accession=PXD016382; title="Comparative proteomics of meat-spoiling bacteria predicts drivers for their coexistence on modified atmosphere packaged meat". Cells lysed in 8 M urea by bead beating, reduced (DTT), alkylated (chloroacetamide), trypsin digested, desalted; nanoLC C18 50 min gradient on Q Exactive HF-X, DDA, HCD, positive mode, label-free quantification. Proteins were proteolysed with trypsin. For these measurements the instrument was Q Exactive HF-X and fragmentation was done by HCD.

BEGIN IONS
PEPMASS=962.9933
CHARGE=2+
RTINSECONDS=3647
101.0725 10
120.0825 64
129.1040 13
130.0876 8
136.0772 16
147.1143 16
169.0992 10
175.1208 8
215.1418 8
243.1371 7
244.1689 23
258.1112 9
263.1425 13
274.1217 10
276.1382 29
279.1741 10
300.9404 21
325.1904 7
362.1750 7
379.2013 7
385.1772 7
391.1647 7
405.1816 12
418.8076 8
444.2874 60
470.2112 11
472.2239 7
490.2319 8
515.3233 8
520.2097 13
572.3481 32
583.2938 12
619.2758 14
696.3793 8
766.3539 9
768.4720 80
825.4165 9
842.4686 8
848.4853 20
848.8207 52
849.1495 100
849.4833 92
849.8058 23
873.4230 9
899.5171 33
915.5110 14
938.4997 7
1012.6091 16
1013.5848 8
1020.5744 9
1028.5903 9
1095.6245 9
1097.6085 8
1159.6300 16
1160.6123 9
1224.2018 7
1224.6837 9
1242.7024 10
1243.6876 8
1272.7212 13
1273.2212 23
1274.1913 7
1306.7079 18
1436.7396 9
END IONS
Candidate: VDFQEFMIM[Oxidation]PVGAPTVK
Probability: 60%
Runners-up: VDFQEFM[Oxidation]IMPVGAPTVK (40%)
The doubt is over which residue is modified.
Peak labels (best match):
y1	147.11
y4	444.29
y5	515.32
y6	572.35
y8	768.47
y9	915.51
y10	1028.59
y11	1159.63
y12	1306.71
b3	362.18
b4	490.23
b5	619.28
b6	766.35
y1-18	129.10
y1-17	130.09
y12-64	1242.70
b4-18	472.22
internal-PVGA	325.19
internal-DFQ	391.16
internal-FQE	405.18
internal-DFQE	520.21
Q immonium	101.07
F immonium	120.08